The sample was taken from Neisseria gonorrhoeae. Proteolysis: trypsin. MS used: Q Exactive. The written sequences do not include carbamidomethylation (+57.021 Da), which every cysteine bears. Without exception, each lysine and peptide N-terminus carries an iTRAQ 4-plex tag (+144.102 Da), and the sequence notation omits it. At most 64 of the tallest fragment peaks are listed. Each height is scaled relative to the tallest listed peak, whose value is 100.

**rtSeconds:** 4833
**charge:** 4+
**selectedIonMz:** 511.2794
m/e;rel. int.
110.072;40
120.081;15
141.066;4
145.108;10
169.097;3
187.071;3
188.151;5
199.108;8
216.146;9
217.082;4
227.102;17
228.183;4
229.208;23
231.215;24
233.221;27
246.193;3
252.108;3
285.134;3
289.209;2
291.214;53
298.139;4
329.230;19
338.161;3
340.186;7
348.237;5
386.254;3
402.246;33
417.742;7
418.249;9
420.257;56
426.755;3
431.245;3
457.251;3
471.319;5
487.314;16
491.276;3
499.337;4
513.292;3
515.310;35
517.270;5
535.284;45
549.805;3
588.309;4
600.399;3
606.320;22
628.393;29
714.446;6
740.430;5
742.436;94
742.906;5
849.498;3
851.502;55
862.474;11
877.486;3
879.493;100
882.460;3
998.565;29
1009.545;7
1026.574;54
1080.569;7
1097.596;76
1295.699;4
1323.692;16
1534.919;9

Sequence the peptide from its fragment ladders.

The 4+ precursor ion, m/z 511.2794, has neutral mass 2041.088 Da.

y series | from C-terminus | start H2O + H+ (19.018):
y1 291.214: +272.196 = K(+144.10)
y2 420.257: +129.043 = E
y3 535.284: +115.027 = D
y4 606.320: +71.036 = A
Subtract the last y ion from the whole peptide (MH+): 1435.78 = a gap that this step does not resolve

b series, reading in from the N-terminus, initial value a proton (1.007):
b1 216.146: +215.139 = A with the terminal +144.10
b2 329.230: +113.084 = L/I
b3 515.310: +186.080 = W
b4 628.393: +113.083 = L/I
b5 742.436: +114.043 = N
b6 879.493: +137.057 = H
b8 1097.596: +218.103 = a gap, perhaps A + F
b10 1323.692: +226.096 = a gap, perhaps E + P

Across the two ladders, b 1323.692 to the complement of y 606.320: 113.09 = L/I

Sequence with mass gaps: ALWLNH[gap 218.103][gap 226.096]LADEK. Read L as L or I.

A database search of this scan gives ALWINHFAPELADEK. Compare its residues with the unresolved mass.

FA accounts for the 218.103 gap (calc. 218.106).
PE accounts for the 226.096 gap (calc. 226.095).
Peptide mass: 2041.088 Da (calculated).

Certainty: 99%
What each peak is: 110.072 [Imm-H], 120.081 [Imm-F], 145.108 [tag ion], 169.097 [int. AP], 187.071 [int. AD], 188.151 [a1], 199.108 [int. PE-CO], 216.146 [b1], 227.102 [int. PE], 252.108 [int. NH], 285.134 [int. HF], 291.214 [y1], 298.139 [int. APE], 329.230 [b2], 340.186 [int. PEL], 402.246 [y2-H2O], 420.257 [y2], 431.245 [b6-H2O²⁺], 487.314 [a3], 515.310 [b3], 517.270 [y3-H2O], 535.284 [y3], 588.309 [y4-H2O], 600.399 [a4], 606.320 [y4], 628.393 [b4], 714.446 [a5], 742.436 [b5], 851.502 [a6], 862.474 [b6-NH3], 879.493 [b6], 1080.569 [b8-NH3], 1097.596 [b8], 1295.699 [a10], 1323.692 [b10]